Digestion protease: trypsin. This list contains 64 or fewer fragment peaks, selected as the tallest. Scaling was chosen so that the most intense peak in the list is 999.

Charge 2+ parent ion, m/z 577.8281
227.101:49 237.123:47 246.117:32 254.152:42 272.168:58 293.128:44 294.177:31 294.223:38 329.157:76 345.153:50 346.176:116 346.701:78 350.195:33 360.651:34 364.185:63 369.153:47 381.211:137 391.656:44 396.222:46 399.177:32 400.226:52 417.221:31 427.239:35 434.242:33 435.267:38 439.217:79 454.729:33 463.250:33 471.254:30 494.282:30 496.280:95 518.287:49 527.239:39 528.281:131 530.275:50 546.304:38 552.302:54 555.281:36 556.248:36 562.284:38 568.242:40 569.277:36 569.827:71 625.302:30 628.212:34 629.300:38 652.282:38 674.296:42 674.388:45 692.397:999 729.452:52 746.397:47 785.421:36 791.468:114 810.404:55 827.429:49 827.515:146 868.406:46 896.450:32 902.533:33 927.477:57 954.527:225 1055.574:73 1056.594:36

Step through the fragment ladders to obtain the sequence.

The precursor has m/z 577.8281 and charge 2+, which gives a neutral mass of 1153.642 Da.

y series, C-terminal residue first, counted from water plus a proton (19.018):
y2 294.177: +275.159 = a gap that may be F + K (this step gives no order)
y4 496.280: +202.103 = tentatively T + T
y6 692.397: +196.117 = a gap that may be P + V (this step gives no order)
y7 791.468: +99.071 = V
y8 954.527: +163.059 = Y
y9 1055.574: +101.047 = T
Between the last y ion and the whole peptide (MH+): 99.07 = V

b ladder from the N-terminus, baseline proton = 1.007:
b 364.185: +363.178 = an unresolved gap
b 463.250: +99.065 = V

From these steps alone: VTYV[196.117 Da][202.103 Da][275.159 Da].

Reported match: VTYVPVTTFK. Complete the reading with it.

PV weighs 196.121, for the gap of 196.117.
TT weighs 202.095, for the gap of 202.103.
FK weighs 275.163, for the gap of 275.159.
The peptide's calculated mass is 1153.638 Da.

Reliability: confident, 99%
Explained peaks:
| m/z | ion |
|---|---|
| 692.397 | y6 |
| 954.527 | y8 |
| 346.176 | b3-18 |
| 791.468 | y7 |
| 496.280 | y4 |
| 346.701 | y6^2 |
| 1055.574 | y9 |
| 364.185 | b3 |
| 674.388 | y6-18 |
| 463.250 | b4 |
| 294.177 | y2 |